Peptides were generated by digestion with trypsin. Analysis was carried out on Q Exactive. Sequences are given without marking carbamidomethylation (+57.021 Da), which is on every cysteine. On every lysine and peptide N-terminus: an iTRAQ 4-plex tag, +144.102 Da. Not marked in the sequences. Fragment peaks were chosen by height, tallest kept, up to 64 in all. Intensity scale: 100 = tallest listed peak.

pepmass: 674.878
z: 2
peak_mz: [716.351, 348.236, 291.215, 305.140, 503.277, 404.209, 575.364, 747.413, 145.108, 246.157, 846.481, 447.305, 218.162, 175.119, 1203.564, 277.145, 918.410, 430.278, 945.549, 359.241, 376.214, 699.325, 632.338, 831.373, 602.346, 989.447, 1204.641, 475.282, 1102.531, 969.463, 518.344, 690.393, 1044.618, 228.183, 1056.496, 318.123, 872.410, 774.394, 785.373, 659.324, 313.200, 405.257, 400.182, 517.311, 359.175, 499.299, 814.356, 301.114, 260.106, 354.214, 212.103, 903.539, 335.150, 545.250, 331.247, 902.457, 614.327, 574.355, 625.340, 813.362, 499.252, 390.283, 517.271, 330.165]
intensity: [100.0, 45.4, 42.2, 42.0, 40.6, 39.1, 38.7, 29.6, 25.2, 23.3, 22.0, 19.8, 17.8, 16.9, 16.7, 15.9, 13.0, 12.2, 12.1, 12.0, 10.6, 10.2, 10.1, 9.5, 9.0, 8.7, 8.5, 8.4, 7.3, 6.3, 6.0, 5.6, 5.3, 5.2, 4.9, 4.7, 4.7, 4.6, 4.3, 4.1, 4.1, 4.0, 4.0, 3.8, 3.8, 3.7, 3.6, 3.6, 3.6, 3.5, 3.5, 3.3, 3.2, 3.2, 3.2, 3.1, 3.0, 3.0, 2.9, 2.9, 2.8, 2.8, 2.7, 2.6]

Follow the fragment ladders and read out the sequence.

Precursor m/z 674.878 at 2+ works out to 1347.741 Da neutral mass.

y-ion series, C-terminus onward, starting at 19.018 (water plus a proton):
y1 291.215: +272.197 = K(+144.10)
y2 348.236: +57.021 = G
y3 447.305: +99.069 = V
y4 518.344: +71.039 = A
y5 575.364: +57.020 = G
y6 690.393: +115.029 = D
y7 747.413: +57.020 = G
y8 846.481: +99.068 = V
y9 945.549: +99.068 = V
y10 1044.618: +99.069 = V
MH+ exceeds the last y ion by 304.13, corresponding to C(+57.02) with the terminal +144.10

For the b series, read from the N-terminus and start from a proton (1.007):
b1 305.140: +304.133 = C(+57.02) with the terminal +144.10
b2 404.209: +99.069 = V
b3 503.277: +99.068 = V
b4 602.346: +99.069 = V
b6 774.394: +172.048 = a gap consistent with D + G
b 902.457: +128.063 = a gap consistent with Q, or A + G
End of the b ladder to MH+ - H2O: 428.28 = a gap consistent with K(+144.10) + R

Peptide matched to the spectrum: CVVVGDGAVGK, computed mass 1347.742 Da.

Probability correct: 0.99
Annotated peaks: y_1 291.22 | y_2 348.24 | y_3 447.31 | y_4 518.34 | y_5 575.36 | y_6 690.39 | y_7 747.41 | y_8 846.48 | y_9 945.55 | y_10 1044.62 | b_1 305.14 | b_2 404.21 | b_3 503.28 | b_4 602.35 | b_6 774.39 | b_8 902.46 | y_3-NH3 430.28 | a_1 277.15 | a_2 376.21 | a_3 475.28 | a_4 574.36 | internal GDGA 301.11 | whole tag 145.11